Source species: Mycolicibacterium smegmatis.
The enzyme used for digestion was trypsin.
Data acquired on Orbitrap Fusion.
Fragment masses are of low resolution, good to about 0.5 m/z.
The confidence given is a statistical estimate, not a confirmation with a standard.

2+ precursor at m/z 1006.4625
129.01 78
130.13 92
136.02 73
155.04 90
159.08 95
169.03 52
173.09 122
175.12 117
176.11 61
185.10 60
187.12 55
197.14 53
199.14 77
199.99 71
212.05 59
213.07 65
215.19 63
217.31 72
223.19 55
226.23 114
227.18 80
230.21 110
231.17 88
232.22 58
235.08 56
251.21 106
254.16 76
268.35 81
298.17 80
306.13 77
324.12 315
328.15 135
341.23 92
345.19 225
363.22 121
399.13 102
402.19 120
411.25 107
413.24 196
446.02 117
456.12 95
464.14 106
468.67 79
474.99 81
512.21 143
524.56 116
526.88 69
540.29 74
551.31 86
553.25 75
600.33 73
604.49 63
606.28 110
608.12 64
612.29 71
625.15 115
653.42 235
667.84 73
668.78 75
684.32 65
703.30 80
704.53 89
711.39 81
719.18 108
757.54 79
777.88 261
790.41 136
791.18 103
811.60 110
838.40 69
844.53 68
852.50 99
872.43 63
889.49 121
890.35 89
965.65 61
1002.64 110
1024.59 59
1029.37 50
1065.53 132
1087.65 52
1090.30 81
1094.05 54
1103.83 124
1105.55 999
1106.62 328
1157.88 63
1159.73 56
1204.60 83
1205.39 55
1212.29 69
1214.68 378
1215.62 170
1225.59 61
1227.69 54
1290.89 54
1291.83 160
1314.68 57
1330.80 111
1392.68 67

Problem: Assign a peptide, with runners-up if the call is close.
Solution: DDNFQTSVPGVFVAGDMGR
Probability correct: 99%

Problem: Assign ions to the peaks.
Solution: 175.12 (y1+), 213.07 (b2-H2O+), 215.19 (y2-NH3+), 232.22 (y2+), 328.15 (b3-NH3+), 345.19 (b3+ or y3-H2O+), 363.22 (y3+), 464.14 (a4+), 606.28 (y6+), 703.30 (b6-H2O+), 790.41 (b7-H2O+), 852.50 (y8+), 889.49 (b8-H2O+), 1087.65 (y11-H2O+), 1105.55 (y11+), 1106.62 (y11+ isotope), 1204.60 (y12+), 1392.68 (y14+)

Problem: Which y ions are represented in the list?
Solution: y1, y2, y3, y6, y8, y11, y12 and y14.